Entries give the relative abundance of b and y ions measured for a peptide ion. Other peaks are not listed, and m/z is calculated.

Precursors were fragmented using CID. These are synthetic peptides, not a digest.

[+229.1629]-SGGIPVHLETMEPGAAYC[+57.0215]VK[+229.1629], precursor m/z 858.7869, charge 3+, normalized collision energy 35
376.276 6 y1
431.245 2 b3
439.258 8 b7++
475.344 3 y2
495.800 6 b8++
544.329 7 b4
547.797 6 y8++
560.322 11 b9++
610.845 15 b10++
612.318 2 y9++
635.375 6 y3
676.366 6 b11++
677.838 2 y10++
728.362 1 y11++
740.887 100 b12++
789.413 3 b13++
798.438 8 y4
817.924 7 b14++
849.426 2 y13++
869.475 7 y5
877.509 4 b7
888.961 4 b16++
917.955 2 y14++
940.512 3 y6
970.493 5 b17++
990.593 2 b8
997.534 3 y7
1016.016 1 y16++
1050.508 3 b18++
1094.587 51 y8
1100.042 2 b19++
1101.068 6 y18++
1223.629 8 y9
1354.670 2 y10
1455.717 1 y11
1480.767 4 b12
1584.760 1 y12

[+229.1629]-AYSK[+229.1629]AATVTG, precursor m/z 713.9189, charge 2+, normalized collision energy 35
301.207 6 b1
464.271 3 b2
482.287 1 y8++
490.302 13 b5++
525.821 41 b6++
551.303 3 b3
563.819 1 y9++
576.345 100 b7++
625.879 75 b8++
676.403 75 b9++
876.535 4 y7
908.561 3 b4
963.567 7 y8
979.598 3 b5
1050.635 7 b6
1126.631 10 y9
1151.682 4 b7

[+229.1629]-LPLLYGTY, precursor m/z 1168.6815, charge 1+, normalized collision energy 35
343.254 16 b1
440.307 5 b2
503.214 4 y4
553.391 42 b3
616.298 4 y5
666.475 92 b4
826.435 79 y7
829.539 100 b5
886.560 43 b6
987.608 69 b7

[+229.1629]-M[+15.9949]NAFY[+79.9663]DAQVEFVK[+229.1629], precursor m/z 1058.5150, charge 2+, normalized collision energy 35
376.276 53 y1
377.206 16 b1
475.344 13 y2
491.249 5 b2
525.313 1 y7++
562.286 12 b3
622.413 47 y3
704.342 1 y9++
709.354 10 b4
751.455 31 y4
777.876 5 y10++
813.394 5 y11++
850.524 20 y5
952.384 13 b5
978.582 35 y6
1049.619 100 y7
1067.411 22 b6
1138.448 8 b7
1164.646 14 y8
1266.506 15 b8
1365.575 19 b9
1407.676 12 y9
1494.617 29 b10
1554.744 14 y10
1625.781 16 y11
1641.686 8 b11
1739.824 12 y12
1740.754 29 b12

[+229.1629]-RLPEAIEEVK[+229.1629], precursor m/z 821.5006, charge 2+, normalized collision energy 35
376.276 83 y1
386.271 60 b1
423.760 1 y5++
455.290 6 b6++
475.344 65 y2
499.355 23 b2
519.811 4 b7++
572.327 2 y8++
584.332 17 b8++
596.408 6 b3
604.387 62 y3
628.869 1 y9++
633.866 12 b9++
725.451 92 b4
733.429 44 y4
796.488 15 b5
846.513 24 y5
909.572 30 b6
917.551 95 y6
1038.615 77 b7
1046.593 8 y7
1143.646 100 y8
1167.657 87 b8
1256.730 82 y9
1266.725 54 b9

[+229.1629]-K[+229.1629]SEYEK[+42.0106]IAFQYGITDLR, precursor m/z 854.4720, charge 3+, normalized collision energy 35
288.203 19 y2
402.255 5 b3++
403.230 2 y3
483.787 3 b4++
504.278 4 y4
548.308 13 b5++
592.309 1 y10++
617.362 2 y5
633.361 100 b6++
648.851 1 y11++
674.383 17 y6
689.903 63 b7++
725.421 87 b8++
798.956 28 b9++
803.503 2 b3
837.446 21 y7
862.985 13 b10++
944.478 17 y15++
965.505 14 y8
966.566 10 b4
973.027 14 b12++
1029.569 10 b13++
1080.093 5 b14++
1095.609 5 b5
1112.573 31 y9
1137.607 45 b15++
1183.611 25 y10
1194.149 6 b16++
1265.714 4 b6
1296.695 8 y11
1378.798 9 b7
1449.835 3 b8
1466.800 4 y12

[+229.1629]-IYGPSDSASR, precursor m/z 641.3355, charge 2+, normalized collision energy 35
343.254 29 b1
420.220 97 y4
506.318 21 b2
535.247 2 y5
563.339 15 b3
719.332 11 y7
747.424 4 b5
776.353 25 y8
862.451 100 b6
939.417 63 y9
949.483 7 b7
1020.520 10 b8
1107.552 10 b9